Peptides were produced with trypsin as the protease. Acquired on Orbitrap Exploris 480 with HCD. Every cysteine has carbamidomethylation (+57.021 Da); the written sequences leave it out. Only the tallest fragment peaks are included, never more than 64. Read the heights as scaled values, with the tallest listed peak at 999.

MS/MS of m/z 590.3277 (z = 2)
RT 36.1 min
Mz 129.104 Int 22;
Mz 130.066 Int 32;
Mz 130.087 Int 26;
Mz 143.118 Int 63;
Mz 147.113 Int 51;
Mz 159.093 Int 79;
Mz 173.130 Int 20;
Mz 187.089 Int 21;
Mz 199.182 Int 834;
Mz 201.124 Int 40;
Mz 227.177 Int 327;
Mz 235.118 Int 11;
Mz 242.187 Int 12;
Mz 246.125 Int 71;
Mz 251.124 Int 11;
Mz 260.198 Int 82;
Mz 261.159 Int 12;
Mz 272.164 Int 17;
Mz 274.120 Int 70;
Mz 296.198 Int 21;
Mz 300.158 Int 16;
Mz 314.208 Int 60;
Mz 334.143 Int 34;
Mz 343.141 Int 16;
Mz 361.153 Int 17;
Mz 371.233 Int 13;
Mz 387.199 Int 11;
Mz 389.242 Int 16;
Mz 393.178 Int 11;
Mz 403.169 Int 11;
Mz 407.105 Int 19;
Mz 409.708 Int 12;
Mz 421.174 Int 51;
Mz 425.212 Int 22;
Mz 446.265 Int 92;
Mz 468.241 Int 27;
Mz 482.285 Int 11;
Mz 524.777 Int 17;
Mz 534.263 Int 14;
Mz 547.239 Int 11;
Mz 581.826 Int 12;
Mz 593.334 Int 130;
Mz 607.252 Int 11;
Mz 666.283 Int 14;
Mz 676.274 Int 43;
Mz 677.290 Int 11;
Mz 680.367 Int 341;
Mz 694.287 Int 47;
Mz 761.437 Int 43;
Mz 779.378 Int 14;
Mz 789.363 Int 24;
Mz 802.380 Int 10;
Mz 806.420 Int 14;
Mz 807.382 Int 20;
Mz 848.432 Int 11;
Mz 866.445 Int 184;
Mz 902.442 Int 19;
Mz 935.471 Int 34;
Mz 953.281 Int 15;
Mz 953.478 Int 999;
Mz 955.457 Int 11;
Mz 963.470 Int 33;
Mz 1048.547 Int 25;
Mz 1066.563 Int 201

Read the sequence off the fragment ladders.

The precursor at m/z 590.3277 with charge 2+ has a neutral mass of 1178.641 Da.

Reading from the C-terminal end, the y series starts at water plus a proton (19.018):
y1 147.113: +128.095 = K
y2 260.198: +113.085 = L/I
y3 389.242: +129.044 = E
y4 446.265: +57.023 = G
y5 593.334: +147.069 = F
y6 680.367: +87.033 = S
y7 866.445: +186.078 = W
y8 953.478: +87.033 = S
y9 1066.563: +113.085 = L/I
Mass difference, last y ion to MH+: 113.09 = L/I

b ladder (N-terminus first), start = proton (1.007):
b2 227.177: +226.170 = a mass that would fit L/I + L/I
b3 314.208: +87.031 = S

So the match is ILSWSFGEIK, and its mass works out to 1178.634 Da. The ladders do not distinguish L from I.

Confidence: 99%
Ion assignments:
147.11,y1
260.20,y2
389.24,y3
446.27,y4
593.33,y5
680.37,y6
866.45,y7
953.48,y8
1066.56,y9
227.18,b2
314.21,b3
129.10,y1-H2O
130.09,y1-NH3
242.19,y2-H2O
371.23,y3-H2O
848.43,y7-H2O
425.21,y7-NH3²⁺
935.47,y8-H2O
468.24,y8-H2O²⁺
1048.55,y9-H2O
524.78,y9-H2O²⁺
296.20,b3-H2O
902.44,b8-H2O
199.18,a2
173.13,internal LS-CO
201.12,internal LS
246.13,internal SW-CO
274.12,internal SW
300.16,internal GEI
334.14,internal FGE
343.14,internal SWS-H2O
361.15,internal SWS
421.17,internal SFGE
159.09,imm. W